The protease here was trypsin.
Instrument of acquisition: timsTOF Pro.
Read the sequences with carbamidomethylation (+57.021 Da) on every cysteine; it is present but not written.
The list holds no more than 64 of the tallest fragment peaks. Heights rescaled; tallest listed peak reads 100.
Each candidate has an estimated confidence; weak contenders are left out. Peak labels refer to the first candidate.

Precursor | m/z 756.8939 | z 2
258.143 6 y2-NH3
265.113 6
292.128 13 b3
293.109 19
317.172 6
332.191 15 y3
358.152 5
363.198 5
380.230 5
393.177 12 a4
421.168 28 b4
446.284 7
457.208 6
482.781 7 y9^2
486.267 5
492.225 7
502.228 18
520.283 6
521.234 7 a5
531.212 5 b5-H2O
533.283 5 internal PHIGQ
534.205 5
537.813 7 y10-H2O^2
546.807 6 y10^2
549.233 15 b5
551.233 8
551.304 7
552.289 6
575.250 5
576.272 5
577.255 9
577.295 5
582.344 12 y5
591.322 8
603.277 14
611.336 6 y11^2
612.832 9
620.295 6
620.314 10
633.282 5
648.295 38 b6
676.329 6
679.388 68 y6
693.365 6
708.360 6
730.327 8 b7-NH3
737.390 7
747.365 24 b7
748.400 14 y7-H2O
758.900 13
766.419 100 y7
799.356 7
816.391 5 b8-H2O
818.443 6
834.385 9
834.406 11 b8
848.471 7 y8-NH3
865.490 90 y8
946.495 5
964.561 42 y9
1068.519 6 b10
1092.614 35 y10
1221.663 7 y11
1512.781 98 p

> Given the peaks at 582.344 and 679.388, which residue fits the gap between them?
Gap of 97.044 observed, consistent with residue mass 97.053 for proline (P).

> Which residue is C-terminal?
Lysine [K].

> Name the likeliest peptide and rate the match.
AGYEQVVSPHIGQK
Probability: 0.99

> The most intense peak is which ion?
The peak at m/z 766.419 is y7: the last 7 residues (SPHIGQK), charge 1+.